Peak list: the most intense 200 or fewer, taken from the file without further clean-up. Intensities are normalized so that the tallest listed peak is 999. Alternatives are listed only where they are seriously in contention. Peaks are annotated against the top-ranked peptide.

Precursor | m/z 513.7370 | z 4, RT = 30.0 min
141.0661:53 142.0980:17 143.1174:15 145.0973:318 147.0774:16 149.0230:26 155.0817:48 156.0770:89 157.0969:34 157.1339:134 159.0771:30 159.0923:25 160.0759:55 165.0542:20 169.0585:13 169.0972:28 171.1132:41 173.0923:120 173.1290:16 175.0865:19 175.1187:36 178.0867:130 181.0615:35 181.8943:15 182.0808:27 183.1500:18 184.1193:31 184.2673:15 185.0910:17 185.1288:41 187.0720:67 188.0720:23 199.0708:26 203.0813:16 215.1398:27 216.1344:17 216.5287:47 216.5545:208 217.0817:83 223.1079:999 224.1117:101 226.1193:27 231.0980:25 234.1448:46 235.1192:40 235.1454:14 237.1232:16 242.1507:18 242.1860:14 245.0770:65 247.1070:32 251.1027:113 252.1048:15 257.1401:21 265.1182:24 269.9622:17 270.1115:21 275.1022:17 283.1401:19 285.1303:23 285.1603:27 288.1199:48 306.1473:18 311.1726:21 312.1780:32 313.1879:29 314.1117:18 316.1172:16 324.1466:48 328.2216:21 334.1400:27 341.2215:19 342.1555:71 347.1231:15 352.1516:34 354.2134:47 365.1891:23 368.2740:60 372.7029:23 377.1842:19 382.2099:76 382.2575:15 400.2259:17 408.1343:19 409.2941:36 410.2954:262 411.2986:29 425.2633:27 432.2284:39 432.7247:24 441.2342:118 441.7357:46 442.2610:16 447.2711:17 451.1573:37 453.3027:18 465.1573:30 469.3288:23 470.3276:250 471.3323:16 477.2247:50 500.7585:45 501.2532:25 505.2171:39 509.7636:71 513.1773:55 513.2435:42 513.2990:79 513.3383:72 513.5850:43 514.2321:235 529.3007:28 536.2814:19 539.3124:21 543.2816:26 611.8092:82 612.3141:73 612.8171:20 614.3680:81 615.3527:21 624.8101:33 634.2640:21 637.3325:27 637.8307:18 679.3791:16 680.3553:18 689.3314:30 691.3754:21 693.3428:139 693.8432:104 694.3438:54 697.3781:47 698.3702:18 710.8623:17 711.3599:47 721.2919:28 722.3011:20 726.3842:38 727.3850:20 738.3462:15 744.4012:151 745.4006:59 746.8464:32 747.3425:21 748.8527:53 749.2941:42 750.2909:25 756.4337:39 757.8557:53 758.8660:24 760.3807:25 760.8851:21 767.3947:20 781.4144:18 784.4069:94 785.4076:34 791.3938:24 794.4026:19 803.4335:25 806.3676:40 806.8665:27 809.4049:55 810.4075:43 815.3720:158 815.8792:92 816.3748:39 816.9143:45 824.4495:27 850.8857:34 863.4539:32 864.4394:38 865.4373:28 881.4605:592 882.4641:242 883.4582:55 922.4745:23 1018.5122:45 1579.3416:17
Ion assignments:
* 223.1079 = a2
* 881.4605 = y8
* 145.0973 = internal TA-CO
* 882.4641 = y8 13C
* 815.3720 = y14++
* 693.3428 = y12++
* 173.0923 = internal TA
* 441.2342 = y8++
* 251.1027 = b2
* 693.8432 = y12++ 13C
* 224.1117 = a2 13C
* 784.4069 = y7
* 815.8792 = y14++ 13C
* 156.0770 = y1
* 217.0817 = internal DE-CO
* 611.8092 = y11++
* 612.3141 = y11++ 13C
* 342.1555 = internal GFH
* 509.7636 = y9++
* 187.0720 = internal AD
* 245.0770 = internal DE
* 694.3438 = y12++ 13C2
* 757.8557 = y13++
* 748.8527 = y13-H2O++
* 141.0661 = internal GT-H2O
* 155.0817 = internal TA-H2O
* 288.1199 = internal TAD
* 697.3781 = y6
* 441.7357 = y8++ 13C
* 1018.5122 = y9
* 500.7585 = y9-H2O++
* 806.3676 = y14-H2O++
* 235.1192 = internal HP
* 505.2171 = internal YGFH
* 432.2284 = y8-H2O++
* 816.3748 = y14++ 13C2
* 864.4394 = y8-NH3
* 352.1516 = b3
* 157.0969 = internal PS-CO
* 850.8857 = y15++
* 785.4076 = y7 13C
* 312.1780 = y2
* 247.1070 = internal YT-H2O
* 863.4539 = y8-H2O
* 159.0771 = internal GT
* 865.4373 = y8-NH3 13C
* 425.2633 = y3
* 806.8665 = y14-H2O++ 13C
* 334.1400 = b3-H2O
* 501.2532 = y9-NH3++
* 432.7247 = y8-NH3++
* 265.1182 = internal YT
* 539.3124 = y4
* 270.1115 = internal TAD-H2O
* 612.8171 = y11++ 13C2
* 680.3553 = y6-NH3
* 185.0910 = internal PS
* 237.1232 = internal YT-CO
* 316.1172 = internal ADE
* 252.1048 = b2 13C
Rank 1: SYTADEYGFHPSGTNIRH (confidence 99%)
Mods: none
Molecular formula: C90H126N26O30
Explained intensity: 53%
Protein's organism: Hermetia illucens
Neutral mass: 2050.919 Da

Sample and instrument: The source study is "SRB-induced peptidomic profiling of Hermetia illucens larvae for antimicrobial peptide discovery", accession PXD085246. Taxonomy: Hermetia illucens. The study looks for antimicrobial peptides that black soldier fly larvae make when challenged with the sulfate-reducing bacterium Desulfovibrio vulgaris. Fifth-instar larvae injected with D. vulgaris were compared with untreated control larvae by peptidomics, and upregulated peptides were screened as antimicrobial candidates. The sample: material: whole larvae; time: fifth-instar larvae, 24 h after challenge; treatment: untreated control; extract: 8 M urea lysate, ultrafiltration filtrate (peptides). Note that the peptides were measured with no protease digestion. The instrument was Q Exactive HF-X, and the fragmentation method was HCD.